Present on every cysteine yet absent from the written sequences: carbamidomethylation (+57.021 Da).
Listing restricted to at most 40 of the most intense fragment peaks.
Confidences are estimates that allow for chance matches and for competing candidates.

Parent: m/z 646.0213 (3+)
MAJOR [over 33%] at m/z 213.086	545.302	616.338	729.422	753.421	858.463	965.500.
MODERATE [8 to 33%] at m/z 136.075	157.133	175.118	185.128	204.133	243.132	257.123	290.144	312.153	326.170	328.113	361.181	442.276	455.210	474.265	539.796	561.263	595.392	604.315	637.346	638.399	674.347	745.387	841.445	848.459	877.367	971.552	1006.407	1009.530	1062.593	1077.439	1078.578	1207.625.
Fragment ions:
175.12	y1 +R
290.14	y2 +D
361.18	y3 +A
474.27	y4 +I
545.30	y5 +A
616.34	y6 +A
729.42	y7 +L
858.46	y8 +E
971.55	y9 +L
442.28	b4
638.40	b6 +PV
753.42	b7 +D
965.50	b9 +PD
1078.58	b10 +L
539.80	b10^2+
1207.63	b11 +E
604.32	b11^2+
841.45	y8-NH3
157.13	LA-CO internal
185.13	LA internal
213.09	DP internal
243.13	LE internal
312.15	PVD internal
326.17	PDL internal
328.11	DPD internal
455.21	PDLE internal
Peptide call: RITAPVDPDLELAAIADR, secure
Formula: C84H142N24O28
Theoretical neutral mass: 1935.0425 Da
Explained intensity: 78%
Bond coverage: 12 of 17
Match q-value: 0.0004
Precursor neutral mass: 1935.042 Da
Stretches of unproven order: R1-A4, P5-V6, P8-D9

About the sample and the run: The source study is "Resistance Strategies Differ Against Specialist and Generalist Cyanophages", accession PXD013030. Protease used: trypsin. Instrument used: Q Exactive. Fragmentation used: HCD.